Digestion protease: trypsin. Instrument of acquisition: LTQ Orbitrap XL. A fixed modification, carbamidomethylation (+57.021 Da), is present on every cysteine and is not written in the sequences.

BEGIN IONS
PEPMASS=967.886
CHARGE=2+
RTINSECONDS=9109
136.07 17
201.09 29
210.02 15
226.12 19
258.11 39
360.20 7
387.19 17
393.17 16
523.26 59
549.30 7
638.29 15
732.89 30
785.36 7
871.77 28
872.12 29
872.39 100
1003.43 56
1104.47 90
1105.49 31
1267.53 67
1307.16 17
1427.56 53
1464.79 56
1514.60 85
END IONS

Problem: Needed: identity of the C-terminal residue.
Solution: Arginine, written R.

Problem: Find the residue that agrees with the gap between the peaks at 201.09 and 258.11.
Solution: A residue mass of 57.02, that of glycine (G), matches the observed gap of 57.02.

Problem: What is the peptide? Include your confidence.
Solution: {"AEGYSCYTMSFDYGQR": "99%"}

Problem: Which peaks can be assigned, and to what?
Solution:
m/z 872.39: y7+
m/z 1104.47: y9+
m/z 1514.60: y12+
m/z 1267.53: y10+
m/z 523.26: y4+
m/z 1003.43: y8+
m/z 1427.56: y11+
m/z 258.11: b3+
m/z 201.09: b2+
m/z 136.07: immonium Y
m/z 638.29: y5+
m/z 785.36: y6+
m/z 360.20: y3+